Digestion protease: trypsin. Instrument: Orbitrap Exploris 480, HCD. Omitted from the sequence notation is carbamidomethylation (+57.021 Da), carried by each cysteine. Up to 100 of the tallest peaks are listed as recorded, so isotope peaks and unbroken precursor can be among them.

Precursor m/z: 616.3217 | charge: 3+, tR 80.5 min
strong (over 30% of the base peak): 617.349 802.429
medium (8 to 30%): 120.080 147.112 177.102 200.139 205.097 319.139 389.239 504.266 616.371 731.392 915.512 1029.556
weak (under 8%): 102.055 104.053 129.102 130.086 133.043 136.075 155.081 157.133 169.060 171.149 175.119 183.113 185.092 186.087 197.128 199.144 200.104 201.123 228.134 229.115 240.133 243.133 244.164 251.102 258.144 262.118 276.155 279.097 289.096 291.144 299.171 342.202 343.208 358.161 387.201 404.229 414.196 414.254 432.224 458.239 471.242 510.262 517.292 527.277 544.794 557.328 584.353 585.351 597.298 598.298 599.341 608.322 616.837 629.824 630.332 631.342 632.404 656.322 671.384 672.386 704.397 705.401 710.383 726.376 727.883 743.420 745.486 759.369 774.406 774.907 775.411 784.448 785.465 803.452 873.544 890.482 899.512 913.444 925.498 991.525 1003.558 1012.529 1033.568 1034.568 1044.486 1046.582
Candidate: MKQELEPGMVFALEPK - 90%
Formula: C83H135N19O24S2
Cleavages seen: 9 of 15
Fragment matches: 102.055 immonium E | 104.053 immonium M | 120.080 immonium F | 129.102 y1-18 | 130.086 y1-17 | 147.112 y1 | 244.164 y2 | 544.794 y10(2+) | 557.328 y5 | 630.332 b5 | 704.397 y6 | 705.401 y6 13C | 759.369 b6 | 913.444 b8 | 991.525 y9 | 1044.486 b9